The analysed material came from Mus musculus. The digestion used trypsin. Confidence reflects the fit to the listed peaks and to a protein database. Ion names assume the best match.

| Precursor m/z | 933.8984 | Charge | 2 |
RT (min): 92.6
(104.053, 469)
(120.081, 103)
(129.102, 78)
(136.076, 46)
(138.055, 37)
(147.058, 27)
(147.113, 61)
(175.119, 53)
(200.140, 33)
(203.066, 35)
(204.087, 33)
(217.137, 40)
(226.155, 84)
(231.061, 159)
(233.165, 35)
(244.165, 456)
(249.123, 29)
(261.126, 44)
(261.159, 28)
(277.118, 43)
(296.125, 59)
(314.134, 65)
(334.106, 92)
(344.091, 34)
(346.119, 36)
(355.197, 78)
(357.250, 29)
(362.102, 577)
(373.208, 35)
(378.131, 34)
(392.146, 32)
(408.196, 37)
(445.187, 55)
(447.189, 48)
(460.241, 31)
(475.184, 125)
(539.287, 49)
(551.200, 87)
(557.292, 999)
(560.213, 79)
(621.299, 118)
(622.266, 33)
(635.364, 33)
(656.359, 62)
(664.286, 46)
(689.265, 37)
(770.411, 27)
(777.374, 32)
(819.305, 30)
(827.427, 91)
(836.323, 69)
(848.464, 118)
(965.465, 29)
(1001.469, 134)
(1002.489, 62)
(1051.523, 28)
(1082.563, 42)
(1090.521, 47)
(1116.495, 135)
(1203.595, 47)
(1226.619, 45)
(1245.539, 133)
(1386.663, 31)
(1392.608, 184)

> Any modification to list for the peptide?
Yes: propionamide on C8.

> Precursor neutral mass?
The calculation (m/z − 1.00728) × 2 returns 1865.782 Da.

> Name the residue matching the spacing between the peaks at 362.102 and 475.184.
Measured gap 113.082 versus residue mass 113.084: a match to leucine or isoleucine (L/I).

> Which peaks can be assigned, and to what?
147.113 → y1 +K
244.165 → y2 +P
373.208 → y3 +E
460.241 → y4 +S
557.292 → y5 +P
656.359 → y6 +V
770.411 → y7 +N
827.427 → y8 +G
1001.469 → y9 +C[Propionamide]
1116.495 → y10 +D
1245.539 → y11 +E
1392.608 → y12 +F
231.061 → b2 +DD
362.102 → b3 +M
475.184 → b4 +I
129.102 → y1-H2O
226.155 → y2-H2O
355.197 → y3-H2O
539.287 → y5-H2O
344.091 → b3-H2O
203.066 → a2
334.106 → a3
447.189 → a4
233.165 → int IF-CO
249.123 → int FE-CO
261.159 → int IF
277.118 → int FE
296.125 → int PSE-H2O
314.134 → int PSE
346.119 → int C[Propionamide]GN
392.146 → int FED
445.187 → int C[Propionamide]GNV
104.053 → imm(M)
120.081 → imm(F)

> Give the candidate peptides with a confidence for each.
DDMIFEDC[Propionamide]GNVPSEPK
Confidence in the match: strong

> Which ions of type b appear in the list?
b2, b3 and b4.

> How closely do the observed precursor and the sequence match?
Calculated m/z: 933.8979; error: +0.6 ppm.